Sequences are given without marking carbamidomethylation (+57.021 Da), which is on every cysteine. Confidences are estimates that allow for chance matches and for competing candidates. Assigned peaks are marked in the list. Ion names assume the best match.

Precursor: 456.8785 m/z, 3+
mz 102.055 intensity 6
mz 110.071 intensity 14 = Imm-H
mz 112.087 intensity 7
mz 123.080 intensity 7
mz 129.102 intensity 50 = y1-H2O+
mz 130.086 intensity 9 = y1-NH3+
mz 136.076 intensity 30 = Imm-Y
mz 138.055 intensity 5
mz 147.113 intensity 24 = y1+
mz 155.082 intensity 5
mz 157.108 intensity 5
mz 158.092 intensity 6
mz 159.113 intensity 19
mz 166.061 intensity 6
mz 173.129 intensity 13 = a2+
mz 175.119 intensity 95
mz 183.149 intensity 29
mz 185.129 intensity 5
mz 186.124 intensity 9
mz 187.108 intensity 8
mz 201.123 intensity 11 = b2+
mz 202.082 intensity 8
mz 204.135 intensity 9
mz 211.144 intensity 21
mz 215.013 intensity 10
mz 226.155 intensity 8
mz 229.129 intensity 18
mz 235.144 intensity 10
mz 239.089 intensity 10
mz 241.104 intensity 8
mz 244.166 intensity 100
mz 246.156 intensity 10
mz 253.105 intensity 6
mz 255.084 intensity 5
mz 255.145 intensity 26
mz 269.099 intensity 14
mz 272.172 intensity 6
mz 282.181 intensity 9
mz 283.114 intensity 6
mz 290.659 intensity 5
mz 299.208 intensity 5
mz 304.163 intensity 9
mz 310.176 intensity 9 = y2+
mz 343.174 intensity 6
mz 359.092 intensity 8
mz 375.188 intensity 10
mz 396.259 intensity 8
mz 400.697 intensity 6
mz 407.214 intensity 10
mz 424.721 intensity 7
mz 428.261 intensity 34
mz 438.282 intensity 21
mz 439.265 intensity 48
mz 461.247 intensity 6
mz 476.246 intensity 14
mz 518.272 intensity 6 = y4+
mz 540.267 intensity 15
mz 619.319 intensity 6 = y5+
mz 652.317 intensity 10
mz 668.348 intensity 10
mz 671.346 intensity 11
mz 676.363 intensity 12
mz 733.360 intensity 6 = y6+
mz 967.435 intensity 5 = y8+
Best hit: LSNSSM(+15.99)NTAHYK
How sure: probable, 90%
Alternative assignments: none
Intensity explained: 20% | Backbone bonds with an ion: 7 of 11 | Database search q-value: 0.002 | Measured neutral mass: 1367.614 Da | Order taken from the database: L1-S2, N3-S4, S5-M6, A9-H10

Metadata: Proteolysis: trypsin. Peptides were fragmented with HCD and the spectra were recorded on Orbitrap Exploris 480.